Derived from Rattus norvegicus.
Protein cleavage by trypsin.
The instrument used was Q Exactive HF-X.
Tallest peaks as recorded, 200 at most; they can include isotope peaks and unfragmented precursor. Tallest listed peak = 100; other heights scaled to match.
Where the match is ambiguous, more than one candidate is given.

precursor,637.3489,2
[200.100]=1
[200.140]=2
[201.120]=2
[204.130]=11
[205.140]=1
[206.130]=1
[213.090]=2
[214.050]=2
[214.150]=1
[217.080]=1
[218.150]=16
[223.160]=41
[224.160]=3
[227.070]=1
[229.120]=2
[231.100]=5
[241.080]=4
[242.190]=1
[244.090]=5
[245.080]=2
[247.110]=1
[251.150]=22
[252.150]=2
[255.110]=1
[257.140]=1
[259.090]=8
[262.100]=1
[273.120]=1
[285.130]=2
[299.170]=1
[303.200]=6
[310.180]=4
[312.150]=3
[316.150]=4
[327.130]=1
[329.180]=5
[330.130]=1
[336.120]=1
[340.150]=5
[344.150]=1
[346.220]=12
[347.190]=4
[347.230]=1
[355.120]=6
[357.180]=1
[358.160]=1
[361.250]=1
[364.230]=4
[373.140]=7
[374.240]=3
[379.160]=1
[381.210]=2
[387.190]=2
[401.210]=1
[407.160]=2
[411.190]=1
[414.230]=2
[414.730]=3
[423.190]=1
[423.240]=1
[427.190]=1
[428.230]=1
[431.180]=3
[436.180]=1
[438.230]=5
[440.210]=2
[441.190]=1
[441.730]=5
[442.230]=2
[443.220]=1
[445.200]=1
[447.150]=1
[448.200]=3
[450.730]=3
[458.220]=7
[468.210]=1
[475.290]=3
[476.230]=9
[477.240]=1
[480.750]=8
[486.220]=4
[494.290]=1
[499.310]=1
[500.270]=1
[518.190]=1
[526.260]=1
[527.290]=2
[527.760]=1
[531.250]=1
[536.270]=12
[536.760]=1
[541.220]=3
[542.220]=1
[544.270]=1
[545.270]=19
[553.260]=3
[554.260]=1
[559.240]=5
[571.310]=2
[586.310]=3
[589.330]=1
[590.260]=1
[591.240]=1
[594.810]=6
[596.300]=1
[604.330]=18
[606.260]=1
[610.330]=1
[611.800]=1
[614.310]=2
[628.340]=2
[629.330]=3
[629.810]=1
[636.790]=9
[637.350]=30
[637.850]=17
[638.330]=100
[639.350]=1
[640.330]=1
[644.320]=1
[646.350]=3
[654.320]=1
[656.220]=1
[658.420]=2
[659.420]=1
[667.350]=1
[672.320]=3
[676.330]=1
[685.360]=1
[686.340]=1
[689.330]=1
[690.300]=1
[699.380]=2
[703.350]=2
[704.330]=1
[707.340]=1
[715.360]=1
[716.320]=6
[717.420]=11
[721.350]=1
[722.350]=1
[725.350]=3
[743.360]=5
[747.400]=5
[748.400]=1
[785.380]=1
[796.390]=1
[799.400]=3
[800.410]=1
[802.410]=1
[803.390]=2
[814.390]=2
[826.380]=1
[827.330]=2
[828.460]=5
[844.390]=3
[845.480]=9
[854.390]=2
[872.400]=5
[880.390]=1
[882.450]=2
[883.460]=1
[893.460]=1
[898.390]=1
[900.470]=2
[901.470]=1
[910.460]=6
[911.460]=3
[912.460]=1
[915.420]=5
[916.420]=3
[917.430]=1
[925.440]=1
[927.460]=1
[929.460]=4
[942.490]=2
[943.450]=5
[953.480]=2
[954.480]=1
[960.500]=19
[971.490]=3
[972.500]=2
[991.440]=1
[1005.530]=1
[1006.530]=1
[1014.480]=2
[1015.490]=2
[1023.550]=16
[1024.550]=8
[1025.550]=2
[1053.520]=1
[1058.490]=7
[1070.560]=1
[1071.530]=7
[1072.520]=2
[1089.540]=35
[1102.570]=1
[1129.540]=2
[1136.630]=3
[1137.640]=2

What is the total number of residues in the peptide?
Length: 12 residues.

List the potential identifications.
HILYTGNTAVGK
How sure: firm, 99%
Next best: none found

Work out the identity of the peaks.
637.350: prec++
251.150: b(2)+
637.850: prec++ iso1
1023.550: y(10)+
346.220: b(3)-H2O+
204.130: y(2)+
1024.550: y(10)+ iso1
910.460: y(9)+
303.200: y(3)+
329.180: internal TAVG
441.730: b(8)-H2O++
747.400: y(8)+
364.230: b(3)+
971.490: b(9)+
911.460: y(9)+ iso1
374.240: y(4)+
1136.630: y(11)+
646.350: y(7)+
629.330: y(7)-NH3+
799.400: b(7)+
475.290: y(5)+
450.730: b(8)++
527.290: b(4)+
628.340: b(5)+
1025.550: y(10)+ iso2
953.480: b(9)-H2O+
882.450: b(8)-H2O+
900.470: b(8)+
442.230: b(8)-H2O++ iso1
571.310: y(6)-H2O+
1137.640: y(11)+ iso1
972.500: b(9)+ iso1
1053.520: b(10)-NH3+
685.360: b(6)+
1006.530: y(10)-NH3+
589.330: y(6)+
748.400: y(8)+ iso1
610.330: b(5)-H2O+
1005.530: y(10)-H2O+
273.120: internal TGN
901.470: b(8)+ iso1
477.240: b(9)-H2O++
883.460: b(8)-H2O+ iso1
954.480: b(9)-H2O+ iso1
1070.560: b(10)+
436.180: internal YTGN
800.410: b(7)+ iso1
667.350: b(6)-H2O+
912.460: y(9)+ iso2
255.110: internal TGN-H2O

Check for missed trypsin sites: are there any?
Missed cleavages: none.

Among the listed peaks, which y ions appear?
y2, y3, y4, y5, y6, y7, y8, y9, y10 and y11.